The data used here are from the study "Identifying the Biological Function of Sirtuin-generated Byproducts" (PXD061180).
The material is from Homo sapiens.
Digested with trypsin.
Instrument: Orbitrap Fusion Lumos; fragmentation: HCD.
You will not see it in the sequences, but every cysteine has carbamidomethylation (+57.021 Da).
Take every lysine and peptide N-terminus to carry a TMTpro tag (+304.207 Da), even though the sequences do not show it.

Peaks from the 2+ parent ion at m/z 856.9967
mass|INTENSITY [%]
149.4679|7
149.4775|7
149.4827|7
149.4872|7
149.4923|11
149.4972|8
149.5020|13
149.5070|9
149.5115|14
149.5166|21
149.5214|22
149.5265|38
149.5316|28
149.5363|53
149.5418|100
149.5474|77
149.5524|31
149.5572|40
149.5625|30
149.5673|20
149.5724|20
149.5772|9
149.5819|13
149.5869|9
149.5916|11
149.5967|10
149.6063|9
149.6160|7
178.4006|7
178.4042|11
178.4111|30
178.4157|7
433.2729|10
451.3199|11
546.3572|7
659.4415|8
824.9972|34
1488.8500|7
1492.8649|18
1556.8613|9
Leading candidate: QLINNM[+15.9949]LDK
Confidence: outside chance
Explained peaks:
b1 433.2729
y1 451.3199
b2 546.3572
b3 659.4415
precursor-CH4SO++ 824.9972